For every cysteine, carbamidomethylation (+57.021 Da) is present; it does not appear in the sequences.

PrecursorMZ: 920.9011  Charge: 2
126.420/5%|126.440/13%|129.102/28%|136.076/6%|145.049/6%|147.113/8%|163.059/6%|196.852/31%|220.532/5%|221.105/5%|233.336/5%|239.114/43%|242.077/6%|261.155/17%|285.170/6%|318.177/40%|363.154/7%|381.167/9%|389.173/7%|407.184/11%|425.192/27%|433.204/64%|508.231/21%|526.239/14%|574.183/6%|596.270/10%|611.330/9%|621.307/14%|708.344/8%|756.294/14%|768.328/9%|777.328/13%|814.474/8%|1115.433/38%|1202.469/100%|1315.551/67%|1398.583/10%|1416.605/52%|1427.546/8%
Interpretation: WTHTLSGSTNCYN[Deamidated]GNK
Probability correct: 99%
PTMs: deamidation on N13
Formula: C77H113N23O28S
Calculated mass: 1839.7846 Da
Protein: Glucanase (SMACR_03724, A0A8S8ZGG9)
Neutral mass: 1839.788 Da
Stretches of unproven order: W1-T2, G7-N10
Peak annotations:
129.102: y1-H2O
136.076: imm. Y
147.113: y1
239.114: int. TH
261.155: y2
318.177: y3
407.184: b3-H2O
425.192: b3
433.204: y4
508.231: b4-H2O
526.239: b4
596.270: y5
621.307: b5-H2O
708.344: b6-H2O
756.294: y6
768.328: y14-H2O^2
777.328: y14^2
1115.433: y10
1202.469: y11
1315.551: y12
1398.583: y13-H2O
1416.605: y13

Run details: Source organism: Sordaria macrospora. Conditions of this sample: strain: R19027 (wild type); genotype: wild type; genome: PRJNA391581; material: mycelium; time: 7 days; medium: BMM liquid medium; method: trypsin digestion, pH 8. The peptides come from proteins digested with trypsin.